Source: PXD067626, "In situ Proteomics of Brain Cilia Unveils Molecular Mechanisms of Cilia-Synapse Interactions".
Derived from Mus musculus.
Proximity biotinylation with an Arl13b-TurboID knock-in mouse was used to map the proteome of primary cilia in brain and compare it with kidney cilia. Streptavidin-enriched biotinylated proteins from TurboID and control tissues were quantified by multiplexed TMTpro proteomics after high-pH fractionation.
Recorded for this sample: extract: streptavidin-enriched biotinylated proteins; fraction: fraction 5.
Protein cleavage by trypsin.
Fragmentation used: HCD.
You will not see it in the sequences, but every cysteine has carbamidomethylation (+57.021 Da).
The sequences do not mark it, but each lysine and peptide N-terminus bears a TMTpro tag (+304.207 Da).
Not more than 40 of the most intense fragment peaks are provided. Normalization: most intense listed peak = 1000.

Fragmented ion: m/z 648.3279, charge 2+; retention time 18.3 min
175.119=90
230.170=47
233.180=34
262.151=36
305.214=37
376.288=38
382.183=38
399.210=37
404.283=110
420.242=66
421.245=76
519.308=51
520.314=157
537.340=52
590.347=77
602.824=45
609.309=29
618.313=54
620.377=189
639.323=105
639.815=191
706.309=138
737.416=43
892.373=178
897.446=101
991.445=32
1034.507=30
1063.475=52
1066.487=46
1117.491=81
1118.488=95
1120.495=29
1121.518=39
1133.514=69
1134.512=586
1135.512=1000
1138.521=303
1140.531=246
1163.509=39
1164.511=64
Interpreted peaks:
- y1 +R, 175.119
- y2 +S, 262.151
- y3 +H, 399.210
- y5 +FC, 706.309
- y7 +GE, 892.373
- b1 +V, 404.283
- b3 +GE, 590.347
- b4 +F, 737.416
- b5 +C, 897.446
- b6 +H, 1034.507
- y3-NH3, 382.183
- a1, 376.288
- prec-H2O++, 639.323
- prec-NH3++, 639.815
- cleaved tag, 305.214
Hits: {"VGEFCHSR": 0.99}
Elemental formula: C49[13C]7H87N15[15N]2O16S
Theoretical neutral mass: 1294.6413 Da
Precursor mass error: -0.0 ppm
Intensity explained: 26%
Protein: Ubiquitin-like modifier-activating enzyme 1 (Uba1, Q02053)
Protein positions: 175-182
Stretches of unproven order: G2-E3